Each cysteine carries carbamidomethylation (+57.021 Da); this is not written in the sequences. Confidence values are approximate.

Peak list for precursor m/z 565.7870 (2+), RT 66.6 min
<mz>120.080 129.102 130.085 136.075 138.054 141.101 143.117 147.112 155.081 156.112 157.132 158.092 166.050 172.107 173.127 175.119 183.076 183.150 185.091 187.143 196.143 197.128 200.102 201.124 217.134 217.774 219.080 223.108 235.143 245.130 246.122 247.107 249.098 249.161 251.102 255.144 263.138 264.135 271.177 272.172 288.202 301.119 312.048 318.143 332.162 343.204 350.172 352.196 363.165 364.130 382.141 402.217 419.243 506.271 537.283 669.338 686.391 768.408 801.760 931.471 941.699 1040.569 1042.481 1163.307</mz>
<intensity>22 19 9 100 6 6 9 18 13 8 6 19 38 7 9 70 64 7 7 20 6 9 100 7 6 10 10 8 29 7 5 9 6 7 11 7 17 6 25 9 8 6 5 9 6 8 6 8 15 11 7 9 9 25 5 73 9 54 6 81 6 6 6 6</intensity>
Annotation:
y(1)	175.12
y(2)	288.20
y(3)	419.24
y(4)	506.27
y(5)	669.34
y(6)	768.41
y(7)	931.47
b(2)	200.10
b(3)	363.17
y(1)-NH3	158.09
y(2)-NH3	271.18
y(3)-NH3	402.22
y(4)-NH3++	245.13
b(2)-NH3	183.08
a(2)	172.11
internal-SM	219.08
internal-YS-CO	223.11
internal-YV-CO	235.14
internal-YS	251.10
internal-YV	263.14
internal-SML	332.16
internal-VYS	350.17
internal-YSM-H2O	364.13
internal-YSM	382.14
imm. Y	136.08
Top candidate: AQYVYSMLR
Posterior probability: 99%
Elemental formula: C51H79N13O14S
Calculated monoisotopic mass: 1129.5590 Da
Error: +0.4 ppm
Intensity explained: 68%
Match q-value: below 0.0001
Source protein: Energy-dependent translational throttle protein EttA (ettA, B4EY48)
Position in protein: 2-10
Measured neutral mass: 1129.559 Da
Order not shown by the fragments: A1-Q2

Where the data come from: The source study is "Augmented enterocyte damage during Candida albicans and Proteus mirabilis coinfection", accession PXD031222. Species listed for the study: Candida albicans and Proteus mirabilis HI4320. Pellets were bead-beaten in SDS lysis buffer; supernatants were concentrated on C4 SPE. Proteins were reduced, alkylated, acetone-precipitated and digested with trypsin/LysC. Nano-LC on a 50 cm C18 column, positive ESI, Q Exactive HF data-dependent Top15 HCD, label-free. Recorded for this sample: strain: HI4320; medium: KBM cell culture medium; treatment: none (unconditioned medium); time: 5 h. Protein digestion was performed with trypsin. Recorded on Q Exactive HF.